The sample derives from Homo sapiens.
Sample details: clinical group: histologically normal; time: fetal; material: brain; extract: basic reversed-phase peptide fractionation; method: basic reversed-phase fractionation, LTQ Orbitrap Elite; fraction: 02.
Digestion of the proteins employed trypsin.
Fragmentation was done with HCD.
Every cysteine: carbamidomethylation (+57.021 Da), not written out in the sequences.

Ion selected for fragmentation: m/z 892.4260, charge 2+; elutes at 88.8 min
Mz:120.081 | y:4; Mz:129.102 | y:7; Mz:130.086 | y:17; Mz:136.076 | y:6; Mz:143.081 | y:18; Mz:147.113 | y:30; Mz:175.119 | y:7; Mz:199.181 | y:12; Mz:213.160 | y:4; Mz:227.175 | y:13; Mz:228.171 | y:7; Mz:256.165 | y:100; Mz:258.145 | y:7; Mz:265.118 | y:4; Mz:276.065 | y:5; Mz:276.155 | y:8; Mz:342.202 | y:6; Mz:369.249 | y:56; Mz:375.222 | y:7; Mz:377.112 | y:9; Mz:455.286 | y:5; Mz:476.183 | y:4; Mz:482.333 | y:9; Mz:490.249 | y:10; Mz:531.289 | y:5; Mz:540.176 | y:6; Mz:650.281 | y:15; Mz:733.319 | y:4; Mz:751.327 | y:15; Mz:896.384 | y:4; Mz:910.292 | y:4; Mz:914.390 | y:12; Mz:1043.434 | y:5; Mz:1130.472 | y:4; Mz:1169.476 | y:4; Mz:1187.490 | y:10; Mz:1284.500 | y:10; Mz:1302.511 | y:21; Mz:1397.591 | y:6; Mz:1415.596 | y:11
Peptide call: [+43.0058]-VILLDGSEYTCDVEK
Confidence: near certain, 99%
Alternative assignments: none
PTMs: carbamylation on the N-terminus | Elemental formula: C76H122N18O29S | Precursor mass error: +1.6 ppm | Explained intensity: 95% | Bond coverage: 14 of 14 | From protein: Band 4.1-like protein 3 (EPB41L3, Q9Y2J2) | Protein positions: 114-128 | Species: Homo sapiens | Observed mass: 1782.837 Da
Peak labels:
129.102  y1-H2O
130.086  y1-NH3
136.076  imm(Y)
143.081  b1
147.113  y1
199.181  int. IL-CO
227.175  int. IL
228.171  a2
256.165  b2
258.145  y2-H2O
265.118  int. YT
276.065  int. CD
276.155  y2
342.202  int. LLD
369.249  b3
375.222  y3
377.112  int. TCD
455.286  int. ILLD
476.183  int. TCDV
482.333  b4
490.249  y4
540.176  int. YTCD
650.281  y5
733.319  y6-H2O
751.327  y6
896.384  y7-H2O
914.390  y7
1043.434  y8
1130.472  y9
1169.476  y10-H2O
1187.490  y10
1284.500  y11-H2O
1302.511  y11
1397.591  y12-H2O
1415.596  y12